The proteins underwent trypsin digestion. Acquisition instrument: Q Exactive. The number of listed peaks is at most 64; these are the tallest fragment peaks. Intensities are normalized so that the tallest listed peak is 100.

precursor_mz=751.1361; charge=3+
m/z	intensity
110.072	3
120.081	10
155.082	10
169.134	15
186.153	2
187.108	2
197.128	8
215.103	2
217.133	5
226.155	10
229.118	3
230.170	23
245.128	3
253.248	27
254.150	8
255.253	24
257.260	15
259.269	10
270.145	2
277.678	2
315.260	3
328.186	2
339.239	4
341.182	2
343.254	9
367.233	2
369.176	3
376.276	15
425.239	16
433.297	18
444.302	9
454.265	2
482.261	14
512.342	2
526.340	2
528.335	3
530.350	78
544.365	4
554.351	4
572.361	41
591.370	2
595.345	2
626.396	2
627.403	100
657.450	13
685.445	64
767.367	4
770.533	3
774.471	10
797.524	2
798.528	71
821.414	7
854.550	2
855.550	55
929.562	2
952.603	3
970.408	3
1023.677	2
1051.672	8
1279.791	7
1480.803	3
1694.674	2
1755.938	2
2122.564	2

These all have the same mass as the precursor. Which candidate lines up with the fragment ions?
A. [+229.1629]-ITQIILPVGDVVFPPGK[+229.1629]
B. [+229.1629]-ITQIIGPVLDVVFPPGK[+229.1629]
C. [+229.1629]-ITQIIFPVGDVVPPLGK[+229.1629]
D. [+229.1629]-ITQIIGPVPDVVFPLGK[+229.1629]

B = [+229.1629]-ITQIIGPVLDVVFPPGK[+229.1629]. Ion matches (b and y): 11 for A, 14 for B, 7 for C and 10 for D.

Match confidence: 0.99
Interpreted peaks: 627.40 [y4] | 530.35 [y3] | 798.53 [b5] | 685.45 [b4] | 855.55 [b6] | 572.36 [b3] | 230.17 [cleaved tag] | 433.30 [y2] | 425.24 [PVLD internal] | 169.13 [PV-28 internal] | 376.28 [y1] | 657.45 [a4] | 120.08 [F immonium] | 774.47 [y5] | 155.08 [GP internal] | 444.30 [b2] | 343.25 [b1] | 1051.67 [b8] | 254.15 [GPV internal] | 197.13 [PV internal] | 1279.79 [b10] | 217.13 [FP-28 internal] | 544.37 [a3] | 554.35 [b3-18] | 315.26 [a1] | 952.60 [b7] | 770.53 [a5] | 229.12 [LD internal] | 245.13 [FP internal] | 367.23 [IGPV internal] | 512.34 [y3-18] | 187.11 [DV-28 internal] | 1023.68 [a8] | 328.19 [VLD internal] | 215.10 [DV internal]